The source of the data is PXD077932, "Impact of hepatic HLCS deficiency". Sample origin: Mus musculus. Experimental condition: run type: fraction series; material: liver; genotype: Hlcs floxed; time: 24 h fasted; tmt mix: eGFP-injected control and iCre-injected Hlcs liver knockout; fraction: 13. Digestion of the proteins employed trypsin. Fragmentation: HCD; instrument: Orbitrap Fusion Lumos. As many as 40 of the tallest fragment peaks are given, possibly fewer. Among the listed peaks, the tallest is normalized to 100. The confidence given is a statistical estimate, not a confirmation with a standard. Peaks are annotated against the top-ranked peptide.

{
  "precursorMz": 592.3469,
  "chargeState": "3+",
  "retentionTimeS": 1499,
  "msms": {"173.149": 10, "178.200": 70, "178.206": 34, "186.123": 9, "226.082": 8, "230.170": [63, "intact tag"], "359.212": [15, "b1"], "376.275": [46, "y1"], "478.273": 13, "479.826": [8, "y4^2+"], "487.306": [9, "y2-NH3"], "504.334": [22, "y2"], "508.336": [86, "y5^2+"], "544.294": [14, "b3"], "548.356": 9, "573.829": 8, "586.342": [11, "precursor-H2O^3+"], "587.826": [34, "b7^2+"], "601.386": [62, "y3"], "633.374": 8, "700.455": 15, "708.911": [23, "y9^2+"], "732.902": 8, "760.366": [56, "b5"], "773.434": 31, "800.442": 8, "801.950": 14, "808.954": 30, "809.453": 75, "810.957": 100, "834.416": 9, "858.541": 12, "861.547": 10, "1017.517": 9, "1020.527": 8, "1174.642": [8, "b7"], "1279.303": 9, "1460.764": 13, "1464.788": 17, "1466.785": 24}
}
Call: [TMT6plex]-EGQTDGK[TMT6plex]PQK[TMT6plex] (very strong, 99%)
PTMs: a TMT 6/10/11-plex tag on the N-terminus, a TMT 6/10/11-plex tag on K7 and a TMT 6/10/11-plex tag on K10 | Molecular formula: C68[13C]12H134N17[15N]3O24 | Explained intensity: 45% | Protein: WASH complex subunit 2 (Washc2, Q6PGL7) | Species: Mus musculus | Neutral mass: 1774.019 Da